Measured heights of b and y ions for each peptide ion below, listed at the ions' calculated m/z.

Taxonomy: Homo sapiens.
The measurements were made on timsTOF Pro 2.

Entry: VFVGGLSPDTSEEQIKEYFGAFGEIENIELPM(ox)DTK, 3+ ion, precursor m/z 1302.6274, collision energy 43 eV
mass = 346.213; h = 78; annotation = b3
mass = 573.340; h = 10; annotation = b6
mass = 607.276; h = 11; annotation = y5
mass = 849.402; h = 10; annotation = y7
mass = 1128.047; h = 23; annotation = b21++
mass = 1205.572; h = 28; annotation = y10
mass = 1415.677; h = 12; annotation = b26++
mass = 1529.240; h = 100; annotation = b28++
mass = 1650.303; h = 66; annotation = b30++
mass = 1651.788; h = 32; annotation = y14

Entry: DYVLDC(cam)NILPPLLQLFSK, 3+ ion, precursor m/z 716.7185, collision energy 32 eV
mass = 279.098; h = 38; annotation = b2
mass = 378.166; h = 77; annotation = b3
mass = 381.213; h = 38; annotation = y3
mass = 491.250; h = 80; annotation = b4
mass = 521.818; h = 100; annotation = y9++
mass = 606.277; h = 18; annotation = b5
mass = 622.356; h = 19; annotation = y5
mass = 735.440; h = 18; annotation = y6
mass = 766.308; h = 42; annotation = b6
mass = 880.351; h = 21; annotation = b7
mass = 945.577; h = 27; annotation = y8
mass = 993.435; h = 18; annotation = b8
mass = 1042.630; h = 58; annotation = y9
mass = 1106.519; h = 38; annotation = b9
mass = 1155.714; h = 34; annotation = y10

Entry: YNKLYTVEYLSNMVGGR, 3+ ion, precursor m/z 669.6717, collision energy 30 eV
mass = 289.162; h = 63; annotation = y3
mass = 388.230; h = 38; annotation = y4
mass = 519.271; h = 12; annotation = y5
mass = 633.314; h = 100; annotation = y6
mass = 682.356; h = 52; annotation = b5
mass = 720.346; h = 36; annotation = y7
mass = 833.430; h = 11; annotation = y8
mass = 882.472; h = 32; annotation = b7
mass = 996.493; h = 24; annotation = y9
mass = 1011.515; h = 54; annotation = b8
mass = 1174.578; h = 84; annotation = b9
mass = 1488.715; h = 26; annotation = y13

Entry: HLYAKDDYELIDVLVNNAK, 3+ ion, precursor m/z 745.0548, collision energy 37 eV
mass = 332.193; h = 14; annotation = y3
mass = 446.236; h = 32; annotation = y4
mass = 485.251; h = 52; annotation = b4
mass = 503.735; h = 76; annotation = b8++
mass = 545.304; h = 35; annotation = y5
mass = 568.256; h = 51; annotation = b9++
mass = 624.798; h = 68; annotation = b10++
mass = 658.388; h = 58; annotation = y6
mass = 738.854; h = 86; annotation = b12++
mass = 757.457; h = 73; annotation = y7
mass = 788.388; h = 14; annotation = b13++
mass = 872.484; h = 72; annotation = y8
mass = 985.568; h = 83; annotation = y9
mass = 992.007; h = 18; annotation = y17++
mass = 1098.652; h = 46; annotation = y10
mass = 1135.505; h = 100; annotation = b9
mass = 1248.589; h = 15; annotation = b10

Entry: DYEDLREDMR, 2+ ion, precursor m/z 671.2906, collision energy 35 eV
mass = 279.098; h = 63; annotation = b2
mass = 306.159; h = 100; annotation = y2
mass = 408.140; h = 16; annotation = b3
mass = 421.186; h = 60; annotation = y3
mass = 523.167; h = 77; annotation = b4
mass = 550.229; h = 51; annotation = y4
mass = 921.395; h = 83; annotation = b7
mass = 1036.422; h = 79; annotation = b8

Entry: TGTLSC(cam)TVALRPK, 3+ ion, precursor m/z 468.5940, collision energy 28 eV
mass = 260.124; h = 26; annotation = b3
mass = 373.208; h = 29; annotation = b4
mass = 400.267; h = 38; annotation = y3
mass = 460.240; h = 29; annotation = b5
mass = 513.351; h = 56; annotation = y4
mass = 516.287; h = 16; annotation = y9++
mass = 572.829; h = 58; annotation = y10++
mass = 584.388; h = 100; annotation = y5
mass = 623.353; h = 25; annotation = y11++
mass = 651.864; h = 20; annotation = y12++
mass = 683.456; h = 52; annotation = y6
mass = 721.319; h = 17; annotation = b7
mass = 784.504; h = 78; annotation = y7
mass = 944.535; h = 8; annotation = y8
mass = 1031.567; h = 7; annotation = y9
mass = 1144.651; h = 16; annotation = y10

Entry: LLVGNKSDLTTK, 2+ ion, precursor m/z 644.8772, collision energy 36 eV
mass = 227.175; h = 25; annotation = b2
mass = 349.208; h = 37; annotation = y3
mass = 462.292; h = 83; annotation = y4
mass = 577.319; h = 23; annotation = y5
mass = 664.351; h = 21; annotation = y6
mass = 712.435; h = 13; annotation = b7
mass = 792.446; h = 10; annotation = y7
mass = 906.489; h = 28; annotation = y8
mass = 963.511; h = 20; annotation = y9
mass = 1062.579; h = 100; annotation = y10
mass = 1175.663; h = 20; annotation = y11

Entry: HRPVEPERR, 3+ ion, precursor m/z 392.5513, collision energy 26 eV
mass = 245.648; h = 58; annotation = b4++
mass = 279.161; h = 40; annotation = y4++
mass = 294.167; h = 8; annotation = b2
mass = 310.169; h = 100; annotation = b5++
mass = 331.220; h = 24; annotation = y2
mass = 343.683; h = 46; annotation = y5++
mass = 391.220; h = 21; annotation = b3
mass = 393.217; h = 37; annotation = y6++
mass = 441.743; h = 68; annotation = y7++
mass = 460.263; h = 49; annotation = y3
mass = 490.288; h = 6; annotation = b4
mass = 519.794; h = 43; annotation = y8++
mass = 557.315; h = 28; annotation = y4
mass = 619.331; h = 36; annotation = b5
mass = 686.358; h = 27; annotation = y5
mass = 785.426; h = 25; annotation = y6
mass = 1001.528; h = 17; annotation = b8